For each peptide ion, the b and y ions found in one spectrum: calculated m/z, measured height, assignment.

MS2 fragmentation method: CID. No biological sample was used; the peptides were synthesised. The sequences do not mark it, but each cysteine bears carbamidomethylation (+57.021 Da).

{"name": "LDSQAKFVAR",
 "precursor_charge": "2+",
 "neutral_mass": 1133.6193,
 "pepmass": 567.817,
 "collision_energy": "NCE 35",
 "MZ": [453.761, 691.425, 492.293, 620.388, 511.275, 445.243, 906.516, 345.224, 515.246, 819.484, 889.478, 246.156, 960.515, 229.118, 410.245, 175.119, 790.409, 346.216, 316.150, 643.341, 1021.543, 444.209, 310.698, 322.174],
 "int": [100, 23, 22, 18, 16, 6, 6, 5, 4, 4, 4, 3, 3, 3, 2, 2, 2, 2, 1, 1, 1, 1, 1, 1],
 "annotation": ["y(8)^2+", "y(6)", "y(4)", "y(5)", "y(9)^2+", "b(8)^2+", "y(8)", "y(3)", "b(5)", "y(7)", "b(8)", "y(2)", "b(9)", "b(2)", "y(7)^2+", "y(1)", "b(7)", "y(6)^2+", "b(3)", "b(6)", "y(9)", "b(4)", "y(5)^2+", "b(6)^2+"]}

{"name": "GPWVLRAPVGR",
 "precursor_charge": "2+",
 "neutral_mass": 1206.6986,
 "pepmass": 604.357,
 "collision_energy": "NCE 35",
 "MZ": [499.299, 709.414, 1033.594, 341.161, 428.262, 780.452, 440.229, 575.846, 527.319, 976.573, 553.313, 434.280, 867.552, 439.256, 175.119, 768.484, 488.790, 384.746, 655.400, 328.204, 517.301, 232.140, 1053.632, 877.504, 355.211, 331.209, 390.729, 250.153],
 "int": [100, 62, 60, 55, 46, 35, 25, 24, 21, 21, 20, 13, 11, 11, 10, 9, 8, 7, 6, 6, 6, 5, 4, 3, 3, 3, 2, 1],
 "annotation": ["y(5)", "b(6)", "b(10)", "b(3)", "y(4)", "b(7)", "b(4)", "y(10)^2+", "y(9)^2+", "b(9)", "b(5)", "y(8)^2+", "y(8)", "b(8)^2+", "y(1)", "y(7)", "b(9)^2+", "y(7)^2+", "y(6)", "y(6)^2+", "b(10)^2+", "y(2)", "y(9)", "b(8)", "b(6)^2+", "y(3)", "b(7)^2+", "y(5)^2+"]}

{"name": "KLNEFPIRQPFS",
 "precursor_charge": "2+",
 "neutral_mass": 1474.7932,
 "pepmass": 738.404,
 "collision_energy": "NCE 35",
 "MZ": [844.468, 685.883, 991.536, 1234.621, 632.340, 1126.637, 634.331, 1347.706, 729.393, 842.477, 998.578, 1120.579, 563.822, 350.171, 612.348, 485.272, 747.415, 356.229, 478.230, 499.793, 674.356, 242.186, 253.118, 496.272, 617.814, 374.211, 560.793, 1223.690],
 "int": [100, 39, 36, 25, 22, 20, 15, 13, 12, 11, 11, 10, 7, 7, 5, 5, 3, 3, 3, 3, 3, 2, 2, 1, 1, 1, 1, 1],
 "annotation": ["y(7)", "b(11)^2+", "y(8)", "y(10)", "b(5)", "b(9)", "y(5)", "y(11)", "b(6)", "b(7)", "b(8)", "y(9)", "b(9)^2+", "y(3)", "b(10)^2+", "b(4)", "y(6)", "b(3)", "y(4)", "b(8)^2+", "y(11)^2+", "b(2)", "y(2)", "y(8)^2+", "y(10)^2+", "y(6)^2+", "y(9)^2+", "b(10)"]}

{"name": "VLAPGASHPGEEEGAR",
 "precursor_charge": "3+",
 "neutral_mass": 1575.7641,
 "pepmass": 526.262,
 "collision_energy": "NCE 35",
 "MZ": [647.295, 682.813, 432.220, 213.160, 284.197, 739.355, 422.693, 598.768, 534.739, 844.380, 570.257, 509.308, 733.399, 491.223, 561.263, 438.271, 381.250, 303.178, 367.203, 596.340, 573.283, 444.240, 690.305, 374.167, 1068.470, 747.327, 175.119, 981.438, 701.833, 216.614, 246.156, 887.473, 666.315, 1196.529, 345.656, 830.452],
 "int": [100, 92, 41, 25, 18, 8, 3, 3, 1, 1, 1, 1, 1, 1, 1, 1, 1, 1, 1, 1, 1, 1, 1, 1, 1, 1, 1, 1, 1, 1, 1, 1, 1, 1, 1, 1],
 "annotation": ["y(13)^2+", "y(14)^2+", "y(4)", "b(2)", "b(3)", "y(15)^2+", "y(8)^2+", "y(12)^2+", "y(10)^2+", "y(8)", "y(11)^2+", "b(6)", "b(8)", "y(9)^2+", "y(5)", "b(5)", "b(4)", "y(3)", "b(8)^2+", "b(7)", "b(12)^2+", "b(10)^2+", "y(6)", "y(7)^2+", "y(10)", "y(7)", "y(1)", "y(9)", "b(15)^2+", "y(4)^2+", "y(2)", "b(10)", "b(14)^2+", "y(12)", "y(6)^2+", "b(9)"]}

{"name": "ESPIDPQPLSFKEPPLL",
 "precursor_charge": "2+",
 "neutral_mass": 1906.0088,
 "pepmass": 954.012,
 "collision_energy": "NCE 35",
 "MZ": [845.974, 1365.778, 1140.666, 439.292, 888.464, 930.529, 843.497, 1468.732, 683.392, 767.357, 1480.805, 696.429, 740.906, 1064.526, 977.494, 542.246, 1211.594, 889.490, 342.239, 1339.689, 831.922, 1565.785, 1043.614, 427.219, 1268.725, 783.396, 568.334, 639.298, 864.410, 634.866, 670.348, 797.448, 1593.889, 1690.941, 522.310, 314.135, 1662.837, 1775.921],
 "int": [100, 64, 51, 33, 25, 21, 18, 18, 17, 15, 11, 10, 10, 8, 8, 7, 5, 4, 3, 3, 2, 2, 2, 1, 1, 1, 1, 1, 1, 1, 1, 1, 1, 1, 1, 1, 1, 1],
 "annotation": ["y(15)^2+", "y(12)", "y(10)", "y(4)", "b(16)^2+", "y(8)", "y(7)", "b(13)", "y(12)^2+", "b(7)", "y(13)", "y(6)", "y(13)^2+", "b(10)", "b(9)", "b(5)", "b(11)", "y(16)^2+", "y(3)", "b(12)", "b(15)^2+", "b(14)", "y(9)", "b(4)", "y(11)", "b(14)^2+", "y(5)", "b(6)", "b(8)", "y(11)^2+", "b(12)^2+", "y(14)^2+", "y(14)", "y(15)", "y(9)^2+", "b(3)", "b(15)", "b(16)"]}

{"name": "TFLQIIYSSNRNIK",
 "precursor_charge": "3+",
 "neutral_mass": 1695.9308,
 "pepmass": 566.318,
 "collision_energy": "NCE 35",
 "MZ": [668.373, 249.123, 604.343, 547.801, 798.449, 491.259, 362.207, 716.434, 490.266, 603.350, 409.728, 530.341, 662.356, 775.920, 366.212, 731.416, 644.384, 719.378, 322.696, 879.497, 818.448, 981.511, 374.240, 966.529, 260.197, 265.674, 1094.595, 1167.604, 1207.679, 1437.749, 1323.706],
 "int": [100, 66, 42, 40, 32, 14, 12, 11, 8, 6, 4, 4, 3, 2, 2, 2, 2, 1, 1, 1, 1, 1, 1, 1, 1, 1, 1, 1, 1, 1, 1],
 "annotation": ["y(11)^2+", "b(2)", "y(10)^2+", "y(9)^2+", "y(13)^2+", "y(8)^2+", "b(3)", "b(6)", "b(4)", "b(5)", "y(7)^2+", "y(4)", "b(11)^2+", "b(13)^2+", "y(6)^2+", "y(6)", "y(5)", "b(12)^2+", "y(5)^2+", "b(7)", "y(7)", "y(8)", "y(3)", "b(8)", "y(2)", "y(4)^2+", "y(9)", "b(10)", "y(10)", "b(12)", "b(11)"]}

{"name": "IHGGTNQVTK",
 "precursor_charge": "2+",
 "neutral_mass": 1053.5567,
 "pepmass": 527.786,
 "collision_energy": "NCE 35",
 "MZ": [804.421, 471.244, 251.150, 807.411, 248.160, 747.400, 308.172, 365.193, 908.458, 690.378, 404.209, 475.287, 374.203, 589.330, 290.646, 233.624, 347.229, 466.241, 295.169],
 "int": [100, 52, 44, 6, 6, 4, 4, 3, 3, 2, 2, 2, 2, 1, 1, 1, 1, 1, 1],
 "annotation": ["y(8)", "y(9)^2+", "b(2)", "b(8)", "y(2)", "y(7)", "b(3)", "b(4)", "b(9)", "y(6)", "b(8)^2+", "y(4)", "y(7)^2+", "y(5)", "b(6)^2+", "b(5)^2+", "y(3)", "b(5)", "y(5)^2+"]}

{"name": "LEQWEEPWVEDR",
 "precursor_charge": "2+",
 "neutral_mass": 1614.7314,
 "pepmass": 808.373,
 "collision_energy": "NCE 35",
 "MZ": [801.389, 930.432, 687.310, 1059.474, 1245.553, 686.314, 1197.557, 419.188, 371.193, 557.272, 518.257, 1326.600, 290.146, 1098.489, 912.410, 1373.612, 815.357, 704.336, 1441.627, 243.134, 623.280, 401.198, 751.831, 530.241, 465.719, 1502.655],
 "int": [100, 71, 55, 47, 46, 31, 29, 27, 15, 15, 13, 9, 7, 7, 6, 5, 5, 5, 3, 3, 3, 3, 3, 1, 1, 1],
 "annotation": ["y(6)", "y(7)", "y(10)^2+", "y(8)", "y(9)", "b(5)", "b(9)", "y(3)", "b(3)", "b(4)", "y(4)", "b(10)", "y(2)", "b(8)", "b(7)", "y(10)", "b(6)", "y(5)", "b(11)", "b(2)", "y(9)^2+", "y(6)^2+", "y(11)^2+", "y(8)^2+", "y(7)^2+", "y(11)"]}

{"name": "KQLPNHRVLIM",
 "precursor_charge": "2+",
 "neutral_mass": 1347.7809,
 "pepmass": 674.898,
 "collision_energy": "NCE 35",
 "MZ": [600.372, 979.551, 543.830, 1092.635, 610.850, 370.245, 631.396, 490.279, 546.821, 487.288, 768.455, 1220.693, 882.498, 874.501, 718.399, 581.341, 257.161, 1086.653, 973.569, 263.142, 437.754, 475.295, 467.298, 441.753, 1199.737, 376.226, 359.703, 316.202, 291.174],
 "int": [100, 75, 48, 23, 12, 10, 9, 7, 7, 7, 6, 4, 4, 4, 4, 3, 3, 2, 2, 2, 2, 1, 1, 1, 1, 1, 1, 1, 1],
 "annotation": ["b(10)^2+", "y(8)", "b(9)^2+", "y(9)", "y(10)^2+", "b(3)", "y(5)", "y(8)^2+", "y(9)^2+", "b(8)^2+", "y(6)", "y(10)", "y(7)", "b(7)", "b(6)", "b(5)", "b(2)", "b(9)", "b(8)", "y(2)", "b(7)^2+", "y(4)", "b(4)", "y(7)^2+", "b(10)", "y(3)", "b(6)^2+", "y(5)^2+", "b(5)^2+"]}

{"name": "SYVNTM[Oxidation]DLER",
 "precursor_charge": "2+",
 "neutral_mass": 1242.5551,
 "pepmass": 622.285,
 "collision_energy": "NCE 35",
 "MZ": [894.399, 497.237, 993.467, 251.103, 780.356, 350.171, 679.308, 532.273, 565.262, 304.162, 1069.451, 464.214, 578.769, 940.408, 417.246, 827.324, 712.297, 447.703, 390.681, 175.119, 1156.530],
 "int": [100, 98, 58, 48, 30, 23, 16, 15, 11, 10, 8, 7, 6, 6, 6, 5, 5, 3, 1, 1, 1],
 "annotation": ["y(7)", "y(8)^2+", "y(8)", "b(2)", "y(6)", "b(3)", "y(5)", "y(4)", "b(5)", "y(2)", "b(9)", "b(4)", "y(9)^2+", "b(8)", "y(3)", "b(7)", "b(6)", "y(7)^2+", "y(6)^2+", "y(1)", "y(9)"]}